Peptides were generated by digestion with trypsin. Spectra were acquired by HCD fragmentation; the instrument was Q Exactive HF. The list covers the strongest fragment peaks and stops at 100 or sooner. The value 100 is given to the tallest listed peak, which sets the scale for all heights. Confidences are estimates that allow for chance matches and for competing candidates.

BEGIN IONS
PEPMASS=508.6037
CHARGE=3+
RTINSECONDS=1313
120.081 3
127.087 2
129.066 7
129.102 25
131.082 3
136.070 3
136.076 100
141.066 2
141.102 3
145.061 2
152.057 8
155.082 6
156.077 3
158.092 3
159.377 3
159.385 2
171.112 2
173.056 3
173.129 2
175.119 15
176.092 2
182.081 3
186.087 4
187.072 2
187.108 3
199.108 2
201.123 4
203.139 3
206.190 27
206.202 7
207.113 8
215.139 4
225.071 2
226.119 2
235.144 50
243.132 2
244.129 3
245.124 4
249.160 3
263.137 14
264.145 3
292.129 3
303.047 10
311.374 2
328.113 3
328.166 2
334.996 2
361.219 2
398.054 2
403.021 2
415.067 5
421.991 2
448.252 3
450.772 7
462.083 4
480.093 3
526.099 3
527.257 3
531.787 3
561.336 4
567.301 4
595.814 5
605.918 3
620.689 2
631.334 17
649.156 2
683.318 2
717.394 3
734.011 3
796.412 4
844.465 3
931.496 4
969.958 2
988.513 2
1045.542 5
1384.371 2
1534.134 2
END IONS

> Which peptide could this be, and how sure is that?
1) VYAGAGGSGSRISVSR (99%)

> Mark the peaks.
129.066 -> int(AG) | 136.076 -> imm(Y) | 145.061 -> int(GS) | 158.092 -> y1-NH3+ | 173.129 -> int(IS-CO) | 175.119 -> y1+ | 186.087 -> int(GAG) | 187.108 -> int(SV) | 201.123 -> int(IS) | 235.144 -> a2+ | 263.137 -> b2+ | 292.129 -> int(YAG) | 361.219 -> y3+ | 448.252 -> y4+ | 531.787 -> y11++ | 561.336 -> y5+ | 567.301 -> y12++ | 595.814 -> y13++ | 631.334 -> y14++ | 844.465 -> y8-NH3+ | 931.496 -> y9-NH3+ | 988.513 -> y10-NH3+ | 1045.542 -> y11-NH3+

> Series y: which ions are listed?
y1, y3, y4, y5, y11, y12, y13 and y14.